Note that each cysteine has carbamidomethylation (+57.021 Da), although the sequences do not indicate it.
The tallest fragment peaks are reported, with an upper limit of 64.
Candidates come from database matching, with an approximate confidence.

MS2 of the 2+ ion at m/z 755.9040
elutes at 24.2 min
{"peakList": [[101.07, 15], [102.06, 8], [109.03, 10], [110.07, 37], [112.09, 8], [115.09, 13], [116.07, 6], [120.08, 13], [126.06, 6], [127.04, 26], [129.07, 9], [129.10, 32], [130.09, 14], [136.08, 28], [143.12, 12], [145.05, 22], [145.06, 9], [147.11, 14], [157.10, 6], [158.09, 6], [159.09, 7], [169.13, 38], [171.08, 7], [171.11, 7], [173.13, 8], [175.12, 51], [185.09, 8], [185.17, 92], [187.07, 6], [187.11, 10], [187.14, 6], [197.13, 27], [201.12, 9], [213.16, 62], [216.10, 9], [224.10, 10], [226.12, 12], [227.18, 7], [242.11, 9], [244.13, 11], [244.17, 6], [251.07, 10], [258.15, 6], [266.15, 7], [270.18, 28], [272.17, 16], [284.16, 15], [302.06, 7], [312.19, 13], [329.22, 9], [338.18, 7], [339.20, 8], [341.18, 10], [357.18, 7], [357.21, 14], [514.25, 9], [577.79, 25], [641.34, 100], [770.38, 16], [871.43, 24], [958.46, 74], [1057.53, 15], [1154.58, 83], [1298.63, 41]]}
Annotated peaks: imm E 102.06; imm R-17 112.09; VG-28 internal 129.10; GS internal 145.06; VG internal 157.10; y1-17 158.09; PV-28 internal 169.13; y1 175.12; SP internal 185.09; a2 185.17; VS internal 187.11; PV internal 197.13; b2 213.16; NT internal 216.10; GSP-18 internal 224.10; VGS-18 internal 226.12; GSP internal 242.11; VGS internal 244.13; SPV-18 internal 266.15; b3 270.18; y2 272.17; SPV internal 284.16; a4 329.22; b4-18 339.20; VGSP internal 341.18; b4 357.21; PVSTE internal 514.25; y11^2 577.79; y6 641.34; y7 770.38; y8 871.43; y9 958.46; y10 1057.53; y11 1154.58; y13 1298.63
Possible identities:
* IVGSPVSTEPGNTPR (0.99)
Elemental formula: C64H107N19O23
Theoretical neutral mass: 1509.7787 Da
Bonds covered: 10 of 14
Measured neutral mass: 1509.793 Da

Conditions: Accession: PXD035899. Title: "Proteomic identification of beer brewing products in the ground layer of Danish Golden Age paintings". Conditions of this sample: material: painting ground layer (canvas). Proteolysis was carried out with trypsin. Acquisition details: instrument Q Exactive HF, fragmentation HCD.